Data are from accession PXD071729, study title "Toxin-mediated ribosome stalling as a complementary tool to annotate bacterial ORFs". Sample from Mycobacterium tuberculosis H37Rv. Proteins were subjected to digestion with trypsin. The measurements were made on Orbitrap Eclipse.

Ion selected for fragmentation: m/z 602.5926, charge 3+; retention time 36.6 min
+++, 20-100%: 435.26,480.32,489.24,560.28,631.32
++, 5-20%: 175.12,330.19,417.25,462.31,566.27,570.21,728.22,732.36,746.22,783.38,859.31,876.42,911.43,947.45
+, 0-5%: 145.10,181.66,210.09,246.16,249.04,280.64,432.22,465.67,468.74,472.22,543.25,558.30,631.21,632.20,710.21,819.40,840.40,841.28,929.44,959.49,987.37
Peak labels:
| m/z | ion |
|---|---|
| 175.12 | y1 +R |
| 432.22 | y3 +QE |
| 489.24 | y4 +G |
| 560.28 | y5 +A |
| 280.64 | y5^2 |
| 631.32 | y6 +A |
| 732.36 | y7 +T |
| 819.40 | y8 +S |
| 876.42 | y9 +G |
| 947.45 | y10 +A |
| 746.22 | b9 |
| 859.31 | b10 +I |
| 987.37 | b12 +AG |
| 472.22 | y4-17 |
| 543.25 | y5-17 |
| 929.44 | y10-18 |
| 728.22 | b9-18 |
Candidates, best first:
  GGGGGDDDDIAGSTAAGQER (confidence 99%)
Chemical formula: C68H108N24O34
Theoretical neutral mass: 1804.7460 Da
Precursor error: +5.5 ppm
Matched intensity: 47%
Backbone bonds with an ion: 10 of 19
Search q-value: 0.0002
Precursor neutral mass: 1804.756 Da